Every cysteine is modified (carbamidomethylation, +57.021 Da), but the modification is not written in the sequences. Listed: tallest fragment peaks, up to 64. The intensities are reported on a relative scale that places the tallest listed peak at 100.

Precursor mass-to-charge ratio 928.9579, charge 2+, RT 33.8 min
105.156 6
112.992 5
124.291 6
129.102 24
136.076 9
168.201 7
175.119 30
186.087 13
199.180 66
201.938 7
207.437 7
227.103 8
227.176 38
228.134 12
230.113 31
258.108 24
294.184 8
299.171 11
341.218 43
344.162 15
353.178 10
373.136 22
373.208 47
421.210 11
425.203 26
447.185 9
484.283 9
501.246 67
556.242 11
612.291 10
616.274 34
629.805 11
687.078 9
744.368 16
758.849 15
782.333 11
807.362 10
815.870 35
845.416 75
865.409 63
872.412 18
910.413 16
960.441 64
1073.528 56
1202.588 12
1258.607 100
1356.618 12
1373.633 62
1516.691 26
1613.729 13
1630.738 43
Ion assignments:
ion	m/z
y1 +R	175.119
y3 +YY	501.246
y4 +D	616.274
y5 +K	744.368
y6 +T	845.416
y7 +D	960.441
y8 +L	1073.528
y10 +GQ	1258.607
y10++	629.805
y11 +D	1373.633
y12 +E[+14.0157]	1516.691
y12++	758.849
y13 +N	1630.738
y13++	815.870
y14++ +I	872.412
b2 +II	227.176
b3 +N	341.218
y11-NH3	1356.618
y13-NH3++	807.362
a2	199.180
int. GQ	186.087
int. IN	228.134
int. NE[+14.0157]-CO	230.113
int. NE[+14.0157]	258.108
int. GQL	299.171
int. NE[+14.0157]D	373.136
immonium Y	136.076
Assignment: IINE[+14.0157]DGQLDTKDYYR 0.90
Modified residues: methylation on E4; Molecular formula: C81H125N21O29; Mass error: +3.3 ppm; Matched intensity: 73%; Neutral mass: 1855.901 Da; Residues whose order the peaks leave open: G6-Q7

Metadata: The analysed material came from Prevotella intermedia ATCC 25611 = DSM 20706. Sample details: strain: ATCC 25611; medium: brain-heart infusion and tryptic soy broth with hemin, vitamin K and cysteine; time: 24 h growth. The enzyme used for digestion was trypsin. Instrument of acquisition: Orbitrap Fusion Lumos.